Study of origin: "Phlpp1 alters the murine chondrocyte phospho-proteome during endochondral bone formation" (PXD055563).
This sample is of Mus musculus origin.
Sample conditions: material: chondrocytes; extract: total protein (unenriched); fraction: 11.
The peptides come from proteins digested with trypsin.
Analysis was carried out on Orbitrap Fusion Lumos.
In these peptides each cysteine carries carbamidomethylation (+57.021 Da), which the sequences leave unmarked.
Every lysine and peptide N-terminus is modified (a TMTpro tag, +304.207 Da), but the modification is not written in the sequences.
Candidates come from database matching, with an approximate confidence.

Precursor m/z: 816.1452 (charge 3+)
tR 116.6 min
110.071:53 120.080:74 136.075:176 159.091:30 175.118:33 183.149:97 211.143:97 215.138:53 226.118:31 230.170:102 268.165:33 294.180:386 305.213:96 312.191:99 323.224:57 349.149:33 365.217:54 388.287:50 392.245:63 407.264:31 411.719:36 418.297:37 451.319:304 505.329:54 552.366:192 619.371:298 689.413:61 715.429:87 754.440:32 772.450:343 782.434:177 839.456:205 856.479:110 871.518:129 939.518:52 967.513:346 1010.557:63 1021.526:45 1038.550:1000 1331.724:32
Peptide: SINYGQAPLTLLVGYTK
Confidence: 99%
Also possible: none in contention
Modified residues: only the fixed ones
Calculated monoisotopic mass: 2445.4128 Da
Precursor error: +0.4 ppm
Protein: Vitamin D-binding protein (GC, Q3MHN5)
Precursor neutral mass: 2445.414 Da
Stretches of unproven order: P8-L12
Annotation:
451.32  y(1) +K
552.37  y(2) +T
715.43  y(3) +Y
772.45  y(4) +G
871.52  y(5) +V
392.25  b(1) +S
505.33  b(2) +I
619.37  b(3) +N
782.43  b(4) +Y
839.46  b(5) +G
967.51  b(6) +Q
1038.55  b(7) +A
754.44  y(4)-18
1021.53  b(7)-17
1331.72  b(10)-18
939.52  a(6)
1010.56  a(7)
183.15  int. PL-28
211.14  int. PL
215.14  int. LT
294.18  int. PLT-18
312.19  int. PLT
349.15  int. YGQ
136.08  imm(Y)
305.21  tag ion